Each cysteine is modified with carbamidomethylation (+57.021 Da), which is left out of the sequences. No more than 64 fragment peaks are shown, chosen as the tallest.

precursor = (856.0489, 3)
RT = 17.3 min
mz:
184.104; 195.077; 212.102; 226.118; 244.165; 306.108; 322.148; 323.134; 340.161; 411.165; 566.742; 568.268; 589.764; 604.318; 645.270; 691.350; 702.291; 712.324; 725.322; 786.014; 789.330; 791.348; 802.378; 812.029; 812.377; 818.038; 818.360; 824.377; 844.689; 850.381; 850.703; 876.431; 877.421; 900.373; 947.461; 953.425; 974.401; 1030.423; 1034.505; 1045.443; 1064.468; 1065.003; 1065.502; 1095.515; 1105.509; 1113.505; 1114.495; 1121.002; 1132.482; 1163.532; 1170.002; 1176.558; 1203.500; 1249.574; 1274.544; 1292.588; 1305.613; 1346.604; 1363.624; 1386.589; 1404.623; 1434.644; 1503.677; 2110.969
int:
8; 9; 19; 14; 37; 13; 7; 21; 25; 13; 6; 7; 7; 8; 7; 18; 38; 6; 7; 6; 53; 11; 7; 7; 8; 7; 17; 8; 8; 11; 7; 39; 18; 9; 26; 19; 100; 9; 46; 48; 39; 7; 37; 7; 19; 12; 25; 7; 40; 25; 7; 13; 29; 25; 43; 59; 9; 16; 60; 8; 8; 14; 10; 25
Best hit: no peptide assigned
Neutral mass: 2565.125 Da

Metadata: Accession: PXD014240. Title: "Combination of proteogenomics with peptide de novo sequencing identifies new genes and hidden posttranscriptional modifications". Sample organism: Sordaria macrospora. Conditions of this sample: strain: R19027 (wild type); genotype: wild type; genome: PRJNA391581; material: mycelium; time: 7 days; medium: BMM liquid medium; method: trypsin digestion, pH 8. Digestion was done with trypsin.